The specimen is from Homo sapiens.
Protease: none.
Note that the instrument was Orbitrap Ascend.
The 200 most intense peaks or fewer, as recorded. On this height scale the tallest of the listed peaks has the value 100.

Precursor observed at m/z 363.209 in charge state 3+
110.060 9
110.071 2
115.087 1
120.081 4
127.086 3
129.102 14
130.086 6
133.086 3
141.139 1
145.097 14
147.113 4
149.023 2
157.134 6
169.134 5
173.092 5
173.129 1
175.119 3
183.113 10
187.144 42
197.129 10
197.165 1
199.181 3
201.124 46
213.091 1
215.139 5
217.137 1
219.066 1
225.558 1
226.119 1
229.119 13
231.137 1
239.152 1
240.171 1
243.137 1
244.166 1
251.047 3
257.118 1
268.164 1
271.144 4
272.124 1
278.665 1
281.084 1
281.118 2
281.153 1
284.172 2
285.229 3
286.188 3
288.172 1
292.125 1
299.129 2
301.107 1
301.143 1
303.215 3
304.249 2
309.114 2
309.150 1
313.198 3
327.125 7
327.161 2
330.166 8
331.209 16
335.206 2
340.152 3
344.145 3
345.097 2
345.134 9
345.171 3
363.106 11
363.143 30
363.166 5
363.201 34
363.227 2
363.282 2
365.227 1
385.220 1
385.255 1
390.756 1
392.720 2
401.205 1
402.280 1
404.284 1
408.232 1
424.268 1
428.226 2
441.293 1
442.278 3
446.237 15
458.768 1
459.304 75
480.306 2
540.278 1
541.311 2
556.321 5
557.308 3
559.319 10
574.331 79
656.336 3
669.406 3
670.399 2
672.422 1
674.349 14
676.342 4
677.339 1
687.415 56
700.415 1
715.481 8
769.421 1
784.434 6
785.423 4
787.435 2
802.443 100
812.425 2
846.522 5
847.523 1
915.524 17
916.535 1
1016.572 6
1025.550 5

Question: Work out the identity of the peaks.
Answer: {"129.102": "y_1-H2O", "130.086": "y_1-NH3", "145.097": "a_2", "147.113": "y_1", "173.092": "b_2", "187.144": "internal-TL-CO", "197.129": "internal-TL-H2O", "201.124": "internal-LD-CO", "215.139": "internal-TL", "229.119": "internal-LD", "268.164": "b_3-H2O", "272.124": "internal-DGV", "278.665": "y_5-H2O^2", "286.188": "y_2-NH3", "303.215": "y_2", "313.198": "internal-GVR", "330.166": "internal-TLD", "335.206": "y_6-H2O^2", "344.145": "internal-DID", "385.255": "y_3-NH3", "392.720": "y_7-H2O^2", "401.205": "b_4", "402.280": "y_3", "428.226": "internal-DGVR", "441.293": "y_4-H2O", "442.278": "y_4-NH3", "459.304": "y_4", "556.321": "y_5-H2O", "557.308": "y_5-NH3", "574.331": "y_5", "669.406": "y_6-H2O", "687.415": "y_6", "784.434": "y_7-H2O", "802.443": "y_7", "915.524": "y_8", "916.535": "y_8 iso1", "1016.572": "y_9"}

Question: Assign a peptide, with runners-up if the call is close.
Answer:
1) ATLDIDGVRK (99%)

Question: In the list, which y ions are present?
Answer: y1, y2, y3, y4, y5, y6, y7, y8 and y9.

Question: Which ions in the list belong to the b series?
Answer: b2 and b4.